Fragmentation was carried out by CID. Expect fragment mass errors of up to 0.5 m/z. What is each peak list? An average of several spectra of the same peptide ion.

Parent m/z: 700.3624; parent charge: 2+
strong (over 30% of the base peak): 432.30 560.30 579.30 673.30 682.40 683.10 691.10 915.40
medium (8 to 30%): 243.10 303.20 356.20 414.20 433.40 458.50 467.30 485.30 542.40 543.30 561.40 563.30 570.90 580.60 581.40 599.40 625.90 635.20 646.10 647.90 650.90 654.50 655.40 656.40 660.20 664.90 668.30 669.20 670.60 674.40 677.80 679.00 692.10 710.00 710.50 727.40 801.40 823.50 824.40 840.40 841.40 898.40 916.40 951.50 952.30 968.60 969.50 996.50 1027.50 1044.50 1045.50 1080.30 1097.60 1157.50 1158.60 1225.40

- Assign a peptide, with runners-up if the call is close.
  IELENQIQEQR
Posterior probability: 99%
Lower-ranked matches: none in contention

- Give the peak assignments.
  243.10 (b2) | 303.20 (y2) | 356.20 (b3) | 414.20 (y3-H2O) | 432.30 (y3) | 433.40 (y3 isotope) | 467.30 (b4-H2O) | 485.30 (b4) | 560.30 (y4) | 561.40 (y4 isotope) | 579.30 (y9++) | 599.40 (b5) | 673.30 (y5) | 674.40 (y5 isotope) | 691.10 (parent-H2O++) | 727.40 (b6) | 801.40 (y6) | 823.50 (b7-NH3) | 824.40 (b7-NH3 isotope) | 840.40 (b7) | 841.40 (b7 isotope) | 898.40 (y7-NH3) | 915.40 (y7) | 916.40 (y7 isotope) | 951.50 (b8-NH3) | 968.60 (b8) | 969.50 (b8 isotope) | 1027.50 (y8-NH3) | 1044.50 (y8) | 1045.50 (y8 isotope) | 1097.60 (b9) | 1157.50 (y9) | 1158.60 (y9 isotope)

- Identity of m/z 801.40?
  The identity of the m/z 801.40 peak is y6: the last 6 residues (QIQEQR), charge 1+.

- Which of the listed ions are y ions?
  y2, y3, y4, y5, y6, y7, y8 and y9.

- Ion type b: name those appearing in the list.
  b2, b3, b4, b5, b6, b7, b8 and b9.